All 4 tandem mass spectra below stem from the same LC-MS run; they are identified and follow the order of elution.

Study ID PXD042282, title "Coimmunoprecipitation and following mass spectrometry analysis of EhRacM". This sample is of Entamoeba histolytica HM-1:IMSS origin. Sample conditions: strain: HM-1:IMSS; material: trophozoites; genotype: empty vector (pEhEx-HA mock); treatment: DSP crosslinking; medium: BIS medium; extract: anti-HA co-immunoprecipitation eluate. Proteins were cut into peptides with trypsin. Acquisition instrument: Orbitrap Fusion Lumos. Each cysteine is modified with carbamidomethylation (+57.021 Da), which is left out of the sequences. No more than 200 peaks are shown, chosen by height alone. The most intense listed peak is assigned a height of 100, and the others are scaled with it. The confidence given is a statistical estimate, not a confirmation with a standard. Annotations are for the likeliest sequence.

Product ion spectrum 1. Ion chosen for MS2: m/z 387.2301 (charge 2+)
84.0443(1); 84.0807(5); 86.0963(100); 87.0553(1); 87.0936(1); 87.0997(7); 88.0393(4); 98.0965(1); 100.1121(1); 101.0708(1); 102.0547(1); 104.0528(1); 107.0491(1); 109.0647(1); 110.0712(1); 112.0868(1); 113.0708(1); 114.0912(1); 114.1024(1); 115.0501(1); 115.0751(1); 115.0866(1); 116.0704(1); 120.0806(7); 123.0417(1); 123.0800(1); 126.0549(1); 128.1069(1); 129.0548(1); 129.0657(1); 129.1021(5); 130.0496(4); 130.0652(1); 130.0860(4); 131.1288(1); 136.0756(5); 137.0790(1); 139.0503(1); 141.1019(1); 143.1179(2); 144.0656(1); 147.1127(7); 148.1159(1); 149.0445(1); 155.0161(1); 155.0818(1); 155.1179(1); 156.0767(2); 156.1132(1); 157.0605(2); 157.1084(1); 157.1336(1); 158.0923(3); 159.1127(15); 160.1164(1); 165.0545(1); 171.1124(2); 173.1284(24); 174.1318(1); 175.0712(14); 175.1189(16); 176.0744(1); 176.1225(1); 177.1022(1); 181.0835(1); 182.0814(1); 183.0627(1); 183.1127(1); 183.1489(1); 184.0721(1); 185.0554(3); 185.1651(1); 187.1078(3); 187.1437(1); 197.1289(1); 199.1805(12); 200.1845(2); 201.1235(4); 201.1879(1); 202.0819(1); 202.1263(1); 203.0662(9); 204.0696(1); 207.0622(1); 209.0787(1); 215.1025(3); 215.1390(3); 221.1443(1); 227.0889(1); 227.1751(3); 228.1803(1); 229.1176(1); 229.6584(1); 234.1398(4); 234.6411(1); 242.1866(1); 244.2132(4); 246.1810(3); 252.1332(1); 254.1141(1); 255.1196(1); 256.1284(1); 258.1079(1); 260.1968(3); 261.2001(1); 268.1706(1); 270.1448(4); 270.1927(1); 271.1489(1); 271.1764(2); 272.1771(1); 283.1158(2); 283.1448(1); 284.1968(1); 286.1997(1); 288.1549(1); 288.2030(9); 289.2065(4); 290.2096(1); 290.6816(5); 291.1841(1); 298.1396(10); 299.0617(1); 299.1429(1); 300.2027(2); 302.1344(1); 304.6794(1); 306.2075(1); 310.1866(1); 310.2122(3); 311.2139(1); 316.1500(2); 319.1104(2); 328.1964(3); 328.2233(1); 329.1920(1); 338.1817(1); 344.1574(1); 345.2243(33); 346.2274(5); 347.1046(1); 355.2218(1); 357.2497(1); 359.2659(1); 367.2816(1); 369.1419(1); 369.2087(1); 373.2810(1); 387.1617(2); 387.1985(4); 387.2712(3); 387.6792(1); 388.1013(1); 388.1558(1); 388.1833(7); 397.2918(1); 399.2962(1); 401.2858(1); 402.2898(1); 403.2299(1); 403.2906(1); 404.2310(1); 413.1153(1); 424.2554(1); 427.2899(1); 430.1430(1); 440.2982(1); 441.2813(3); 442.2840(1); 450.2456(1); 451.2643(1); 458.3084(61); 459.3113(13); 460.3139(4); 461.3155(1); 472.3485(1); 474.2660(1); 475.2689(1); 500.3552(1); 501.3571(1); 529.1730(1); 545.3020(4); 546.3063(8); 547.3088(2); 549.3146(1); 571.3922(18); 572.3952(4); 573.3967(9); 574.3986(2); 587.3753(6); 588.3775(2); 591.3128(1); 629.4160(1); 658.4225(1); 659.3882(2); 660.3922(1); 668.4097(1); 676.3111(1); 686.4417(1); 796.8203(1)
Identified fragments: y1 175.1189, y2 288.2030, y3 345.2243, y4 458.3084, y4++ 229.6584, y5 571.3922, y5++ 286.1997, y6 658.4225, b2 203.0662, b3 316.1500, y1-H2O 157.1084, y1-NH3 158.0923, y2-H2O 270.1927, y2-NH3 271.1764, y3-NH3 328.1964, y4-H2O 440.2982, y4-NH3 441.2813, y4-NH3++ 221.1443, b2-H2O 185.0554, b3-H2O 298.1396, a1 88.0393, a2 175.0712, a3 288.1549, internal LG-CO 143.1179, internal LG 171.1124, internal SI-CO 173.1284, internal SI-H2O 183.1127, internal IL-CO 199.1805, internal SI 201.1235, internal IL 227.1751, internal ILG 284.1968, imm(L/I) 86.0963, imm(R-NH3) 112.0868, imm(L/I) isotope 87.0997, internal SI-CO isotope 174.1318, a2 isotope 176.0744, y1 isotope 176.1225, internal IL-CO isotope 200.1845, internal IL-CO 2nd isotope 201.1879, internal SI isotope 202.1263, b2 isotope 204.0696, internal IL isotope 228.1803, y2-NH3 isotope 272.1771, y2 isotope 289.2065, y2 2nd isotope 290.2096, b3-H2O isotope 299.1429, y3 isotope 346.2274, y4-NH3 isotope 442.2840, y4 isotope 459.3113, y4 2nd isotope 460.3139, y4 3rd isotope 461.3155, y5 isotope 572.3952
Peptide call: DSILGLR (99%)
Mods: none; Mass error: +1.7 ppm; Explained intensity: 64%; Precursor neutral mass: 772.446 Da; Order not fixed by the main ion series: none

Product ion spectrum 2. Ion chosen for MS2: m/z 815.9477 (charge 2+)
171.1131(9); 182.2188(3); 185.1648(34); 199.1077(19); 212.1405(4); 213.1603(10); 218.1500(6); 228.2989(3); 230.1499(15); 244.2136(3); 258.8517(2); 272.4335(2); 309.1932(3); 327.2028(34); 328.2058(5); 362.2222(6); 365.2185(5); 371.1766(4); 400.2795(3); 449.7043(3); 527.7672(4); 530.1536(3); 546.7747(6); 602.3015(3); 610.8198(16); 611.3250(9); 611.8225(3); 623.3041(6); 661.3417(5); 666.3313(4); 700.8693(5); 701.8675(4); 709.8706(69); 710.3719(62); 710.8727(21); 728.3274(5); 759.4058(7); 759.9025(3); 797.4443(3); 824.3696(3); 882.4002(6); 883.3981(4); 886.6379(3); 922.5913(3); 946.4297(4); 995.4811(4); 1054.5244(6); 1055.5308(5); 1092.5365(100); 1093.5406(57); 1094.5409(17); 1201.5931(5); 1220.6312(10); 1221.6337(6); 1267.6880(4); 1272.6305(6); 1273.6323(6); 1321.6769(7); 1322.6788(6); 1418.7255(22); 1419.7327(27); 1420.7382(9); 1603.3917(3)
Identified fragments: y2 218.1500, y3 365.2185, y5 623.3041, y7 882.4002, y8 995.4811, y9 1092.5365, y9++ 546.7747, y10 1220.6312, y10++ 610.8198, y11 1321.6769, y11++ 661.3417, y12 1418.7255, y12++ 709.8706, y13++ 759.4058, b2 213.1603, y10-NH3++ 602.3015, y12-H2O++ 700.8693, a2 185.1648, internal PT-CO 171.1131, internal PT 199.1077, internal TK-H2O 212.1405, internal TK 230.1499, internal PTK-H2O 309.1932, internal PTK 327.2028, internal PLC 371.1766, internal PLCVEE 728.3274, internal PTK isotope 328.2058, y10++ isotope 611.3250, y10++ 2nd isotope 611.8225, y12++ isotope 710.3719, y12++ 2nd isotope 710.8727, y13++ isotope 759.9025, y7 isotope 883.3981, y9 isotope 1093.5406, y9 2nd isotope 1094.5409, y10 isotope 1221.6337, y11 isotope 1322.6788, y12 isotope 1419.7327, y12 2nd isotope 1420.7382
Peptide call: IVPTKPLCVEEFAK (99%)
Mods: only the fixed ones; Mass error: +0.5 ppm; Explained intensity: 88%; Precursor neutral mass: 1629.881 Da; Order not fixed by the main ion series: C8-V9, A13-K14

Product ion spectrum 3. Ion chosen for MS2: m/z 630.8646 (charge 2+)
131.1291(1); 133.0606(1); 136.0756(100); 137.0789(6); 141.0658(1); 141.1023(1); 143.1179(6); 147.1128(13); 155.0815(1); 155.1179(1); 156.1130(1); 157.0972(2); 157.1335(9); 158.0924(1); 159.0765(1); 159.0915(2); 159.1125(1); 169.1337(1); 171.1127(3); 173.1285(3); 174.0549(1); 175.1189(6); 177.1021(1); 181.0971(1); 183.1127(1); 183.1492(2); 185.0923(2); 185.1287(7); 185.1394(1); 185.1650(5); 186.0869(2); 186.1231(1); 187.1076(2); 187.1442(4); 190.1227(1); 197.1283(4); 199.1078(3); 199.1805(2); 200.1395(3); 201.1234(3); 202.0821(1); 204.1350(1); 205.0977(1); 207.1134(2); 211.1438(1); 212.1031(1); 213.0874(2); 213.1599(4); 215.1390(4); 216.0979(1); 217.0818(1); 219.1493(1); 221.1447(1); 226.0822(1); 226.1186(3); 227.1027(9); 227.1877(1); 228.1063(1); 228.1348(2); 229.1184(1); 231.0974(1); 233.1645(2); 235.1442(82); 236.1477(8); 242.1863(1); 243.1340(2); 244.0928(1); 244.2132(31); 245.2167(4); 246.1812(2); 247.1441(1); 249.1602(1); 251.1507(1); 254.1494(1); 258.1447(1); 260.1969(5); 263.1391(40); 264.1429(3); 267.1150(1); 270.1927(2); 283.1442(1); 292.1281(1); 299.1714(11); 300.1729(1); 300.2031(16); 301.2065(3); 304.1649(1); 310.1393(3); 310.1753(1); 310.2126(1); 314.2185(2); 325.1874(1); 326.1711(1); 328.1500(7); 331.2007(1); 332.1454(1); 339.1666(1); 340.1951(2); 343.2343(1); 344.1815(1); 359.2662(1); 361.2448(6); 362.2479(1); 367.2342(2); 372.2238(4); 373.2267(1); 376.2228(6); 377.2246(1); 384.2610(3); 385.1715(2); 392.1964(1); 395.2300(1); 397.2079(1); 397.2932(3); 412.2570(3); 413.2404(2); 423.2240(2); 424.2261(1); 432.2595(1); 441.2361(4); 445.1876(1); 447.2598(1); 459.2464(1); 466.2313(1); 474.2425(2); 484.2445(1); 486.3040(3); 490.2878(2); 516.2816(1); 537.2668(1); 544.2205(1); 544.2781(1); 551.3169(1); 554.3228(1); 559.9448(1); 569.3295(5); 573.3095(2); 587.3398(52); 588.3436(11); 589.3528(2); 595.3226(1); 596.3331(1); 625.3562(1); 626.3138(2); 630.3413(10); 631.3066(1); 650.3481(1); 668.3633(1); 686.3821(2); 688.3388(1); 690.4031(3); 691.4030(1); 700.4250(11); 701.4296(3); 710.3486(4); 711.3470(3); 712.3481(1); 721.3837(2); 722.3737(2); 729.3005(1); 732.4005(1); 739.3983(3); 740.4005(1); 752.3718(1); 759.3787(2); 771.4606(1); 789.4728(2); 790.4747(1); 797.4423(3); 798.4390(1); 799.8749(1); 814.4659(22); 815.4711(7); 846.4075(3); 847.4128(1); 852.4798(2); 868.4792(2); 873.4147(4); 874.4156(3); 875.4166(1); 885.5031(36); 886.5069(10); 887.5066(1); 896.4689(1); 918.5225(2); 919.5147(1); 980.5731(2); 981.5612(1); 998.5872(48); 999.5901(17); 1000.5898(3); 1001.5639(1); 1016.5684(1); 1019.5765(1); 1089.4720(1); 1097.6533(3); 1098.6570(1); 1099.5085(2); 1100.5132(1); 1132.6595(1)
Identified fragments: y1 147.1128, y2 260.1969, y3 361.2448, y4 490.2878, y5 587.3398, y6 700.4250, y7 814.4659, y8 885.5031, y9 998.5872, y10 1097.6533, b2 263.1391, b3 376.2228, b4 447.2598, y2-H2O 242.1863, y3-H2O 343.2343, y5-H2O 569.3295, y7-NH3 797.4423, y8-NH3 868.4792, y9-H2O 980.5731, y9-NH3 981.5612, b5-NH3 544.2781, a2 235.1442, internal LA-CO 157.1335, internal AN-CO 158.0924, internal LP-CO 183.1492, internal LA 185.1287, internal VL-CO 185.1650, internal AN 186.0869, internal TL-CO 187.1442, internal TL-H2O 197.1283, internal PE-CO 199.1078, internal NL-CO 200.1395, internal LP 211.1438, internal ET-H2O 213.0874, internal VL 213.1599, internal TL 215.1390, internal PE 227.1027, internal NL 228.1348, internal ET 231.0974, internal LAN 299.1714, internal PET-H2O 310.1393, internal NLP 325.1874, internal ETL-H2O 326.1711, internal PET 328.1500, internal ETL 344.1815, internal LANL 412.2570, internal LPET 441.2361, imm(Y) 136.0756, imm(Y) isotope 137.0789, internal PE isotope 228.1063, a2 isotope 236.1477, b2 isotope 264.1429, internal LAN isotope 300.1729, y3 isotope 362.2479, b3 isotope 377.2246, y5 isotope 588.3436, y6 isotope 701.4296, y7-NH3 isotope 798.4390, y7 isotope 815.4711, y8 isotope 886.5069, y8 2nd isotope 887.5066, y9 isotope 999.5901, y9 2nd isotope 1000.5898, y10 isotope 1098.6570
Peptide call: YVLANLPETLK (99%)
Mods: none; Mass error: +1.7 ppm; Explained intensity: 69%; Precursor neutral mass: 1259.715 Da; Order not fixed by the main ion series: none

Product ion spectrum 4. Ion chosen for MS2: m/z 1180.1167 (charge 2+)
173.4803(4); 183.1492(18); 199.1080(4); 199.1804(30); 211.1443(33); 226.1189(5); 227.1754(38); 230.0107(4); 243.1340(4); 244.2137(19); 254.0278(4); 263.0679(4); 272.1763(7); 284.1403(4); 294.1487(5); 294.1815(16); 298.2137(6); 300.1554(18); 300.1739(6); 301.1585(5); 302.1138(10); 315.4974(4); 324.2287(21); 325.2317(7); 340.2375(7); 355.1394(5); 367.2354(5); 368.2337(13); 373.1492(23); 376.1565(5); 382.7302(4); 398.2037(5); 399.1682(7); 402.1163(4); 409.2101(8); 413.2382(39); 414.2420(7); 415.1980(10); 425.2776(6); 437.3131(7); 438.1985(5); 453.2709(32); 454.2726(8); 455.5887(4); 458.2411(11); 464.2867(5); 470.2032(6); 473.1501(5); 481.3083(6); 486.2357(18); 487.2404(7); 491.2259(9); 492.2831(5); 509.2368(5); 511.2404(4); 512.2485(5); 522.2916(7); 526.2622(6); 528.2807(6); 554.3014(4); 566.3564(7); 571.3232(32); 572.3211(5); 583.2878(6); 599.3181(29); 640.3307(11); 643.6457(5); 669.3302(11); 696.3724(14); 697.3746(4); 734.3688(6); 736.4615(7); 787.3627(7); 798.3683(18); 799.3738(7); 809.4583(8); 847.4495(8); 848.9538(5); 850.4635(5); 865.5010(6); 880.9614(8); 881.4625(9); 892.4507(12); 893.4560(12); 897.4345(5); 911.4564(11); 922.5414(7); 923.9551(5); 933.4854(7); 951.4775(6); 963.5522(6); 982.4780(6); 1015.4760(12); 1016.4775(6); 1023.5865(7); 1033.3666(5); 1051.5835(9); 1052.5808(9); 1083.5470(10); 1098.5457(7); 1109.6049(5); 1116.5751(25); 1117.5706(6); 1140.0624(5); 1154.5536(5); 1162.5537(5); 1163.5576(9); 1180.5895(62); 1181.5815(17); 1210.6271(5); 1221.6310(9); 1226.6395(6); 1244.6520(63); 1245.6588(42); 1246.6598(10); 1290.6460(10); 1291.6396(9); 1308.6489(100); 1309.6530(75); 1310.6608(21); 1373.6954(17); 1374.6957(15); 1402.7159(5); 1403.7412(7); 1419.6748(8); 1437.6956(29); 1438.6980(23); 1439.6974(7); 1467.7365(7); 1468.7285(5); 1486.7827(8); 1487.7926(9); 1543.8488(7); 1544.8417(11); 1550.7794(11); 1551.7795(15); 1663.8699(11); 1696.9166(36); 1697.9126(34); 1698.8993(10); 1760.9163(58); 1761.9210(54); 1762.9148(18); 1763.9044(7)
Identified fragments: y2 294.1815, y3 409.2101, y4 522.2916, y5 669.3302, y6 798.3683, y7 911.4564, y9 1083.5470, y11 1308.6489, y12 1437.6956, y13 1550.7794, y14 1663.8699, y15 1760.9163, y15++ 880.9614, b2 227.1754, b3 298.2137, b4 413.2382, b5 599.3181, b6 696.3724, b7 809.4583, b8 922.5414, b9 1051.5835, y6-CH4SO 734.3688, y11-CH4SO 1244.6520, y11-H2O 1290.6460, y12-CH4SO 1373.6954, y12-H2O 1419.6748, y13-CH4SO 1486.7827, y15-CH4SO 1696.9166, b14-H2O 1543.8488, b14-NH3 1544.8417, a2 199.1804, a5 571.3232, a9 1023.5865, internal LAD 300.1554, internal PLL 324.2287, internal ADW 373.1492, internal M[Oxidation]LD 376.1565, internal PQTA 398.2037, internal DWP 399.1682, internal PLLE 453.2709, internal ADWP 470.2032, internal LADW 486.2357, internal DWPL 512.2485, internal PQTAIE 640.3307, internal LAD isotope 301.1585, internal PLL isotope 325.2317, b4 isotope 414.2420, internal PLLE isotope 454.2726, internal LADW isotope 487.2404, a5 isotope 572.3211, b6 isotope 697.3746, y6 isotope 799.3738, y15++ isotope 881.4625, b9 isotope 1052.5808, y11-CH4SO isotope 1245.6588, y11-CH4SO 2nd isotope 1246.6598, y11-H2O isotope 1291.6396, y11 isotope 1309.6530, y11 2nd isotope 1310.6608, y12-CH4SO isotope 1374.6957, y12 isotope 1438.6980, y12 2nd isotope 1439.6974, y13-CH4SO isotope 1487.7926, y13 isotope 1551.7795, y15-CH4SO isotope 1697.9126, y15 isotope 1761.9210, y15 2nd isotope 1762.9148, y15 3rd isotope 1763.9044
Peptide call: LLADWPLLEPQTAIEM[Oxidation]LDFK (99%)
Mods: oxidation on M16; Mass error: +0.3 ppm; Explained intensity: 67%; Precursor neutral mass: 2358.219 Da; Order not fixed by the main ion series: P10-Q11, T12-A13, F19-K20